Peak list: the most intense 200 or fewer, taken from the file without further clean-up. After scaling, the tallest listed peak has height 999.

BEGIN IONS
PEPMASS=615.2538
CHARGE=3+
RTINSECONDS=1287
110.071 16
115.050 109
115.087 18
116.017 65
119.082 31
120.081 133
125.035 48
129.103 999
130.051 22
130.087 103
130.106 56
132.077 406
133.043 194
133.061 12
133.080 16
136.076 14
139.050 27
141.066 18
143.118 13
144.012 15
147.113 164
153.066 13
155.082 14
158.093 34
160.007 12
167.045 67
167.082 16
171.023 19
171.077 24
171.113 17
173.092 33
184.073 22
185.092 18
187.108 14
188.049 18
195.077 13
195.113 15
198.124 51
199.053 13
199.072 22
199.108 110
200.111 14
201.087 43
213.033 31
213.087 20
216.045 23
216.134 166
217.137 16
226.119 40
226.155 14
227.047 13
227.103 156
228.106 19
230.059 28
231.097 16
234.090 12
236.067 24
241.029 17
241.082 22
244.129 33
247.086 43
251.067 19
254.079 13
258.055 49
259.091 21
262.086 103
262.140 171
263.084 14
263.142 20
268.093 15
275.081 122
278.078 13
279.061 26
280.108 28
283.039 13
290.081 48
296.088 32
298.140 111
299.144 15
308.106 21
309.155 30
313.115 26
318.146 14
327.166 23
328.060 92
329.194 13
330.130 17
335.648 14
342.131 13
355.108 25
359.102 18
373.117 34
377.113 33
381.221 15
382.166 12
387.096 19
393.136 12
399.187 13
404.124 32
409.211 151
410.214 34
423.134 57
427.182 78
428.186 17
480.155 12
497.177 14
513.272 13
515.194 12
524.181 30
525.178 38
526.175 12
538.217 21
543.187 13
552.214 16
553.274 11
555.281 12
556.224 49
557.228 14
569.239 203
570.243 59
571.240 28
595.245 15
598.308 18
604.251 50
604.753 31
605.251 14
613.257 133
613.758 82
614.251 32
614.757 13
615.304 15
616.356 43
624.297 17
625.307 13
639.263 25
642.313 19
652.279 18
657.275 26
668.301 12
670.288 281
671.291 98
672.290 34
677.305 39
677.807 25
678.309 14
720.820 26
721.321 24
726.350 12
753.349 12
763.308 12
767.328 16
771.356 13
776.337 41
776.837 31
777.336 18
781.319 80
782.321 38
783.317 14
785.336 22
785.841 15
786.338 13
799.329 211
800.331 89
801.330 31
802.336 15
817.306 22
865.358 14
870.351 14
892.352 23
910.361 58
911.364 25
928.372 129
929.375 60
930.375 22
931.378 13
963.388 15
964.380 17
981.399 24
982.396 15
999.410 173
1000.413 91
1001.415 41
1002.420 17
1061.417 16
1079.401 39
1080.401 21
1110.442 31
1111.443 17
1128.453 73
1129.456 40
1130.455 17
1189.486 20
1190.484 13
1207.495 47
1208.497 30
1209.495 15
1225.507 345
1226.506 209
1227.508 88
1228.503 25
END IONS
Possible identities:
1. NC(+57.02)ESKPEAEETC(+57.02)FDK | confident
Modified residues: carbamidomethylation on C2 and carbamidomethylation on C12 | Calculated mass: 1842.7400 Da | Mass error: -0.2 ppm | Intensity explained: 74% | Cleavages seen: 14 of 14 | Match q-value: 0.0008 | Observed mass: 1842.740 Da | Specificity: one end was not made by the enzyme
Fragment ions: 129.103 [y1-H2O], 1225.507 [y10], 670.288 [y5], 799.329 [y6], 1226.506 [y10 isotope], 569.239 [y4], 133.043 [immonium C(cam)], 999.410 [y8], 262.140 [y2], 216.134 [internal-SK], 147.113 [y1], 227.103 [internal-PE], 409.211 [y3], 120.081 [immonium F], 613.257 [y10++], 928.372 [y7], 275.081 [b2], 298.140 [internal-PEA], 199.108 [internal-PE-CO], 130.087 [y1-NH3], 262.086 [internal-TC(+57.02)], 671.291 [y5 isotope], 1000.413 [y8 isotope], 800.331 [y6 isotope], 1227.508 [y10 2nd isotope], 613.758 [y10++ isotope], 781.319 [y6-H2O], 427.182 [internal-PEAE], 1128.453 [y9], 929.375 [y7 isotope], 570.243 [y4 isotope], 910.361 [y7-H2O], 423.134 [internal-C(+57.02)FD], 130.106 [y1-H2O isotope], 198.124 [internal-SK-H2O], 604.251 [y10-H2O++], 556.224 [internal-PEAEE], 258.055 [b2-NH3], 290.081 [internal-C(+57.02)E], 1207.495 [y10-H2O], 247.086 [a2], 201.087 [internal-EA], 776.337 [y13-H2O++], 1001.415 [y8 2nd isotope], 1129.456 [y9 isotope], 677.305 [y11++], 782.321 [y6-H2O isotope], 410.214 [y3 isotope], 672.290 [y5 2nd isotope], 244.129 [y2-H2O], 377.113 [internal-C(+57.02)ES], 173.092 [internal-EA-CO], 404.124 [b3], 801.330 [y6 2nd isotope], 1110.442 [y9-H2O], 776.837 [y13-H2O++ isotope], 604.753 [y10-H2O++ isotope], 524.181 [internal-TC(+57.02)FD], 1208.497 [y10-H2O isotope], 657.275 [internal-PEAEET], 720.820 [y12++], 1228.503 [y10 3rd isotope], 911.364 [y7-H2O isotope], 677.807 [y11++ isotope], 721.321 [y12++ isotope], 981.399 [y8-H2O], 785.336 [y13++], 241.082 [internal-EE-H2O], 930.375 [y7 2nd isotope], 259.091 [internal-EE], 308.106 [internal-C(+57.02)F], 213.087 [internal-ET-H2O], 263.142 [y2 isotope], 228.106 [internal-PE isotope], 387.096 [b3-NH3], 652.279 [y5-H2O], 777.336 [y13-H2O++ 2nd isotope], 359.102 [internal-C(+57.02)ES-H2O], 1130.455 [y9 2nd isotope], 1002.420 [y8 3rd isotope], 1111.443 [y9-H2O isotope], 330.130 [internal-EAE], 428.186 [internal-PEAE isotope], 217.137 [internal-SK isotope], 231.097 [internal-ET], 552.214 [y4-NH3], 802.336 [y6 3rd isotope], 785.841 [y13++ isotope], 982.396 [y8-H2O isotope], 299.144 [internal-PEA isotope], 1209.495 [y10-H2O 2nd isotope], 200.111 [internal-PE-CO isotope], 335.648 [y5++], 557.228 [internal-PEAEE isotope], 783.317 [y6-H2O 2nd isotope], 605.251 [y10-H2O++ 2nd isotope], 678.309 [y11++ 2nd isotope], 865.358 [y14++], 226.155 [internal-KP], 931.378 [y7 3rd isotope], 786.338 [y13++ 2nd isotope], 234.090 [internal-TC(+57.02)-CO], 668.301 [y11-H2O++]

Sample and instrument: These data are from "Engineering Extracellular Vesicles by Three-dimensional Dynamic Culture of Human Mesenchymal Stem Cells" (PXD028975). Organism: Homo sapiens. EVs isolated from conditioned medium by PEG precipitation and ultracentrifugation; proteins digested on S-trap micro columns, peptides split into 5 high-pH reversed-phase fractions, analysed by LC-MS/MS on Q Exactive HF. Sample conditions: strain: primary bone marrow mesenchymal stem cells; material: extracellular vesicles from conditioned medium; treatment: 3D dynamic aggregate culture; medium: alpha-MEM with 10% EV-depleted fetal bovine serum; extract: PEG precipitation, S-trap digest, high pH reversed-phase fractionation. enzyme=trypsin. Data acquired on Q Exactive HF.